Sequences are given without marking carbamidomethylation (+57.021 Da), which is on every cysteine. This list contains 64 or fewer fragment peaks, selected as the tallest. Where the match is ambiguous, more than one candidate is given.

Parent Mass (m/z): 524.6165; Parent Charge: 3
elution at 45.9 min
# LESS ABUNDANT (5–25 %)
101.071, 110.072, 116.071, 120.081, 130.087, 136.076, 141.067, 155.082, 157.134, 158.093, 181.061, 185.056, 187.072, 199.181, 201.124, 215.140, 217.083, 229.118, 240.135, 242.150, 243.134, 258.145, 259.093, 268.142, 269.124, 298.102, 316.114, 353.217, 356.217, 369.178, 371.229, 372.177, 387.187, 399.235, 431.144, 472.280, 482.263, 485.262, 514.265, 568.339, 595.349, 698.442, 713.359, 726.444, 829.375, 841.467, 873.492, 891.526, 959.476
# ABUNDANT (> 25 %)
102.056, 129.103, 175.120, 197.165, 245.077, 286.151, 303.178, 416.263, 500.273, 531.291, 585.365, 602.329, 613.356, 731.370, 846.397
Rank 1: KEELLIDEADLQR
Match confidence: 99%
Mods: none; Formula: C67H114N18O25; Calculated monoisotopic mass: 1570.8203 Da; Matched intensity: 83%; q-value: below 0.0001; Protein: Transcription termination factor Rho (rho, A0AA87NL78); Precursor neutral mass: 1570.828 Da
Interpreted peaks: 416.263 (y3); 531.291 (y4); 602.329 (y5); 846.397 (y7); 613.356 (b5); 175.120 (y1); 731.370 (y6); 500.273 (b4); 245.077 (internal DE); 585.365 (a5); 102.056 (immonium E); 286.151 (y2-NH3); 303.178 (y2); 201.124 (internal ID-CO); 217.083 (internal DE-CO); 258.145 (b2); 229.118 (internal ID); 841.467 (b7); 713.359 (y6-H2O); 240.135 (b2-H2O); 372.177 (internal EEL); 369.178 (b3-H2O); 482.263 (b4-H2O); 387.187 (b3); 243.134 (internal EL); 472.280 (a4); 259.093 (internal EE); 316.114 (internal DEA); 242.150 (internal LQ); 399.235 (y3-NH3); 726.444 (b6); 158.093 (y1-NH3); 595.349 (b5-H2O); 356.217 (internal ELL); 514.265 (y4-NH3); 431.144 (internal DEAD); 101.071 (immonium Q); 298.102 (internal DEA-H2O); 829.375 (y7-NH3); 959.476 (y8); 215.140 (internal EL-CO); 485.262 (internal EELL); 698.442 (a6); 187.072 (internal AD)

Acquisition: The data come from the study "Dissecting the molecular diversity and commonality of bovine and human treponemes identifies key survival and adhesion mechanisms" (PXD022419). Sample conditions: material: cell pellet. Protease: trypsin. Analysis was carried out on Q Exactive.